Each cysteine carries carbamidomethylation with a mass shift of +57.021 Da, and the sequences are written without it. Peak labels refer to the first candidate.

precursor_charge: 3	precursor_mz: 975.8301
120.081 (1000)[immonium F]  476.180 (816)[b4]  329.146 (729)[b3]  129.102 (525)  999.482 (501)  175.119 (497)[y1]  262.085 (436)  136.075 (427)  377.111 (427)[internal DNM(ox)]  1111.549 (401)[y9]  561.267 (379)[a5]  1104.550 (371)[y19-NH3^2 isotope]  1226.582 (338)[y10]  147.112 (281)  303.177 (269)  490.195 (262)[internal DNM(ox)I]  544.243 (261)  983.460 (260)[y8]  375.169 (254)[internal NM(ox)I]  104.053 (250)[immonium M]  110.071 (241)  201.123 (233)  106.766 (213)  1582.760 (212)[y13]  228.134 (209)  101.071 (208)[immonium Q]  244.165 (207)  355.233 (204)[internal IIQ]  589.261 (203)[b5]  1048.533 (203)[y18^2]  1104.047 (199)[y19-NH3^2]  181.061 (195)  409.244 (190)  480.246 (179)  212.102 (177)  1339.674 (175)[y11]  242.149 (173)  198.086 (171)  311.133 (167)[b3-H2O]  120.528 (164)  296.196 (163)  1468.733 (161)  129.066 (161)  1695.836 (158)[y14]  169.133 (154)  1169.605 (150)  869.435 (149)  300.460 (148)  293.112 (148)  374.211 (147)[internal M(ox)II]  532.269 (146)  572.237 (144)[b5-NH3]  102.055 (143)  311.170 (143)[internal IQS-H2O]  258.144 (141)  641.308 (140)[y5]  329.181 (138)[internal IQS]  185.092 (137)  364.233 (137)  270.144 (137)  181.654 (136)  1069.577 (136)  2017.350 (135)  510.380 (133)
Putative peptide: VDNM(ox)IIQSISLLDQLDKDINTFSMR
ID confidence: 0.99
Other contenders: nothing close
Mods: oxidation on M4 | Chemical formula: C125H209N33O43S2 | Error: +2.1 ppm | Matched intensity: 52% | Taxon: Mus musculus | Precursor neutral mass: 2924.468 Da

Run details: The sample originates from Mus musculus. Recorded for this sample: strain: Fh1-/- clone 1 cell line; material: cells; genotype: Fh1 knockout; time: 48 hours culture; extract: RIME immunoprecipitation, on-bead tryptic digest. For digestion, trypsin was used. Instrument: Q Exactive HF (fragmentation by HCD).